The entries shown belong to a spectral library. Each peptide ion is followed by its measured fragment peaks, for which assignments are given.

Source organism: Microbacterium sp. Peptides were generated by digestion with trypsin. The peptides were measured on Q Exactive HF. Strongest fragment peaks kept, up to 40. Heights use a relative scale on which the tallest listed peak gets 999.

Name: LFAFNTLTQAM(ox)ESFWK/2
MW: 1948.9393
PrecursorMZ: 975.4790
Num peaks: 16
136.08 578
175.12 196
219.11 228 int(FA)
233.17 756 a2
245.47 180
261.16 999 b2
332.20 309 b3
333.19 262 y2
480.26 180 y3
741.37 187
914.41 188 y7
1079.53 282
1143.51 716 y9
1256.61 208 y10
1407.71 207
1471.67 213 y12
How sure: 0.99

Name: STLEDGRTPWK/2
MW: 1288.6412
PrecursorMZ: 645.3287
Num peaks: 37
98.06 86
110.07 138
116.07 399
129.10 609 y1-18
130.09 483 y1-17
143.08 510
147.11 754 y1
161.09 666 a2
171.08 262 b2-18
175.12 369
183.11 130
187.14 118 int(TL-28)
189.09 715 b2
211.11 110
215.14 252 int(TL)
228.13 249
230.08 96
243.13 242 int(LE)
284.16 688 b3-18
333.19 115 y2
430.24 252 y3
475.23 111
604.27 335
717.35 237
744.42 505 y6
832.39 276
842.40 123 b8-18
859.44 612 y7
860.41 275 b8
947.41 127
970.48 255 y8-18
988.48 999 y8
1062.42 491
1101.57 466 y9
1115.54 227 a10
1143.55 287 b10
1176.49 101
How sure: 0.99

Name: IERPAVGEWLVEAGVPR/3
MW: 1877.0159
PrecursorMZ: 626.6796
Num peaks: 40
130.07 348
132.08 134
140.08 27
141.10 26 int(PA-28)
158.09 27 y1-17
159.09 999 immonium W
169.10 73 int(PA)
175.12 140 y1
185.17 98 int(LV-28)
187.07 25 int(GE)
187.09 98
201.12 136 int(VE-28)
213.16 30 int(LV)
229.12 157 int(VE)
255.15 335 y2-17
272.17 387 y2
300.17 28 int(WL)
311.17 32
357.17 26 int(AVGE)
371.24 36 y3
399.24 67 b3
428.26 518 y4
499.30 580 y5
499.38 32
610.33 93 y6-18
628.34 752 y6
666.39 80 b6
723.42 35 b7
727.41 523 y7
824.46 25 a8
840.50 123 y8
852.46 485 b8
910.49 24
1010.53 62
1022.57 61
1038.54 378 b9
1123.63 72 a10
1131.86 22
1151.63 186 b10
1152.62 189 b10 iso1
How sure: 0.99

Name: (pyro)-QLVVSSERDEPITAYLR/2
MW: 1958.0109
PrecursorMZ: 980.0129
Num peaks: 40
136.08 309 immonium Y
158.09 125 y1-17
175.12 999 y1
187.11 74 int(VS)
271.18 223 y2-17
288.20 125 y2
294.18 150
296.20 76 a3
298.14 75
324.19 284 b3
395.27 101 a4
423.26 230 b4
434.24 119 y3-17
451.27 131 y3
510.29 130 b5
522.30 121 y4
617.33 134 y10^2+
623.35 133 y5
833.49 842 y7
882.47 123 b8
900.48 144
944.51 77 y8-18
958.00 72
962.53 674 y8
971.01 272 p-18^2+
997.49 696 b9
1077.56 250 y9
1098.54 120 a10
1126.54 805 b10
1216.63 108 y10-17
1336.67 205 b12
1345.67 92 y11-17
1432.70 203 y12-17
1437.72 117 b13
1508.76 322 b14
1519.75 269 y13-17
1671.83 209 b15
1756.91 162 a16
1784.90 373 b16
1802.92 86
How sure: 0.99